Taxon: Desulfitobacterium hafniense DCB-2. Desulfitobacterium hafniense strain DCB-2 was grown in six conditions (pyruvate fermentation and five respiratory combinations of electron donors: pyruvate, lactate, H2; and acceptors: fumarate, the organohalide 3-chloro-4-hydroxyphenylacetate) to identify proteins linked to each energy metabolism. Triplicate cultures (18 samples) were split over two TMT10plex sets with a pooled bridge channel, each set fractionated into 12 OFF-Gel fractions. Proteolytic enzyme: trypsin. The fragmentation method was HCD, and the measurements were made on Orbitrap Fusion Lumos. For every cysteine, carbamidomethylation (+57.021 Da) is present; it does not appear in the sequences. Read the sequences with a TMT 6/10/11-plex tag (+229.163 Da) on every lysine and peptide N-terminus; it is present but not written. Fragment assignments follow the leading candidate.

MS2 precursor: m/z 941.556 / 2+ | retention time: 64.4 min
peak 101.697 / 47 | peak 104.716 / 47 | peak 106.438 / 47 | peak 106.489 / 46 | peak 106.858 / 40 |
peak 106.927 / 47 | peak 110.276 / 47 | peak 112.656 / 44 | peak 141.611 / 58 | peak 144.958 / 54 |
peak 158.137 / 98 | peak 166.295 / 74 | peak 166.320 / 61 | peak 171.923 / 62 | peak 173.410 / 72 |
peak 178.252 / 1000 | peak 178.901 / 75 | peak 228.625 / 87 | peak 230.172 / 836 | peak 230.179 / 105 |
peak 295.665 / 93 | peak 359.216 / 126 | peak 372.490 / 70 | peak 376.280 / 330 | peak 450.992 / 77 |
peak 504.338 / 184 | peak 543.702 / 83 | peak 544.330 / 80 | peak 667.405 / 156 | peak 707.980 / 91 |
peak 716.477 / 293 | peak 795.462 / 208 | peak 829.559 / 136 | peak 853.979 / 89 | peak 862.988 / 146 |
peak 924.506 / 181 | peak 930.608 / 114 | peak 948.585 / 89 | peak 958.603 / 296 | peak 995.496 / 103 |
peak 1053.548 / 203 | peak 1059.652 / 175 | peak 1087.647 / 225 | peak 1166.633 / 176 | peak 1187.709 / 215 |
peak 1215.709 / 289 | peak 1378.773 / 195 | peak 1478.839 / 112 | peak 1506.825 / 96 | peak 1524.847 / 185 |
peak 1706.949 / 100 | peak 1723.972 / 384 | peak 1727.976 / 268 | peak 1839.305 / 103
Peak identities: intact tag = 230.172, b1 = 359.216, y1 = 376.280, y2 = 504.338, b5^2 = 544.330, y3 = 667.405, b2 = 716.477, y4 = 795.462, b3 = 829.559, y5 = 924.506, a4 = 930.608, b4 = 958.603, y6 = 1053.548, a5 = 1059.652, b5 = 1087.647, y7 = 1166.633, a6 = 1187.709, b6 = 1215.709, b7 = 1378.773, a8 = 1478.839, b8 = 1506.825
Leading candidate: EKIEEQYQK
Match probability: 99%
Elemental formula: C76[13C]12H143N16[15N]3O25
Intensity explained: 54%
Protein match: DNA gyrase subunit A (gyrA, B8FXX1)
Residues: 440-448
Organism: Desulfitobacterium hafniense
Precursor neutral mass: 1881.097 Da